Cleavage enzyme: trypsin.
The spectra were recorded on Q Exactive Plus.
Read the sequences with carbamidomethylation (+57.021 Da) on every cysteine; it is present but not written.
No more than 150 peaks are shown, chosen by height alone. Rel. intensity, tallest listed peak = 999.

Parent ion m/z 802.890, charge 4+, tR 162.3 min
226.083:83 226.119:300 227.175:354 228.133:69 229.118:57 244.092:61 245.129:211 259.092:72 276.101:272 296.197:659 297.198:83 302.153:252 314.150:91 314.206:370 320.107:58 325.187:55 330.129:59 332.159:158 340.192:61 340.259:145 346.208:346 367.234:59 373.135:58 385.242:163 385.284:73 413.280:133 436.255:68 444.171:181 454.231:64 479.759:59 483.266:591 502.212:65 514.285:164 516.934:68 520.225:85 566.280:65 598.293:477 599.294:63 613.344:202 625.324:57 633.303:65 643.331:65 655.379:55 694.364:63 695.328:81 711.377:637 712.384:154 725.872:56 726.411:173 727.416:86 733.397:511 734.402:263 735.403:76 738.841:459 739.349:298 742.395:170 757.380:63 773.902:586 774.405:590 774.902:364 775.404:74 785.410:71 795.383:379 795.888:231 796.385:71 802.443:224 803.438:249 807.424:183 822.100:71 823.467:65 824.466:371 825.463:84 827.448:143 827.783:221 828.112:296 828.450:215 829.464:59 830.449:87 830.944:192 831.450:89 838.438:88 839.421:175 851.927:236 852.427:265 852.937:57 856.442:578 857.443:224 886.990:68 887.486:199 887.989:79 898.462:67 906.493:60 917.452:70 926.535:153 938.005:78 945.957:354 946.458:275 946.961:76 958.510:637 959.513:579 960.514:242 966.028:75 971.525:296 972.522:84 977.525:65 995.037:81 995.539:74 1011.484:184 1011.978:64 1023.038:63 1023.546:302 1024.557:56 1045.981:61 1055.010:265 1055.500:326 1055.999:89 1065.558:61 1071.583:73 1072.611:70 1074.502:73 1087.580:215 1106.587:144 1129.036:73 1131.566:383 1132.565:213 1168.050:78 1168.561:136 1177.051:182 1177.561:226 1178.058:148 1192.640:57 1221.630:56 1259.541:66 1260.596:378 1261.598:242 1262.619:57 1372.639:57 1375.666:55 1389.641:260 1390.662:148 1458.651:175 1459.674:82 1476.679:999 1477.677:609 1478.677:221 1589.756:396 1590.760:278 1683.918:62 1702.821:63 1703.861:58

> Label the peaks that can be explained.
226.08,int EN-H2O
227.18,int LL
229.12,int LD
244.09,int EN
245.13,int PF
259.09,int EE
276.10,int SMG
296.20,b3-H2O
297.20,b3-H2O 13C
302.15,int GML
314.15,int PFS-H2O
314.21,b3
320.11,int MGM
330.13,int AEE
332.16,int PFS
346.21,y4
373.14,int EEN
385.24,int TLVA
413.28,b4
444.17,int AEEN
483.27,y5
566.28,y10^2
598.29,y6
599.29,y6 13C
613.34,b6
695.33,y12^2
711.38,y7
712.38,y7 13C
738.84,y13^2
739.35,y13^2 13C
742.40,b7
795.38,y14^2
795.89,y14^2 13C
796.39,y14^2 13C2
807.42,y8-NH3
824.47,y8
825.46,y8 13C
828.45,a8
838.44,b8-H2O
839.42,b8-NH3
851.93,y15^2
852.43,y15^2 13C
856.44,b8
857.44,b8 13C
917.45,y16^2
945.96,y17^2
946.46,y17^2 13C
946.96,y17^2 13C2
971.53,y9
972.52,y9 13C
1011.48,y18^2
1011.98,y18^2 13C
1045.98,y19-H2O^2
1055.01,y19^2
1131.57,y10
1132.57,y10 13C
1168.05,y21-H2O^2
1168.56,y21-H2O^2 13C
1177.05,y21^2
1177.56,y21^2 13C
1178.06,y21^2 13C2
1260.60,y11
1261.60,y11 13C
1372.64,y12-NH3
1375.67,b13
1389.64,y12
1458.65,y13-H2O
1476.68,y13
1477.68,y13 13C
1478.68,y13 13C2
1589.76,y14
1590.76,y14 13C
1702.82,y15

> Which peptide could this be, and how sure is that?
VTLVAEENPFSMGMLLSEECFILDHGAAK (prob. 0.99)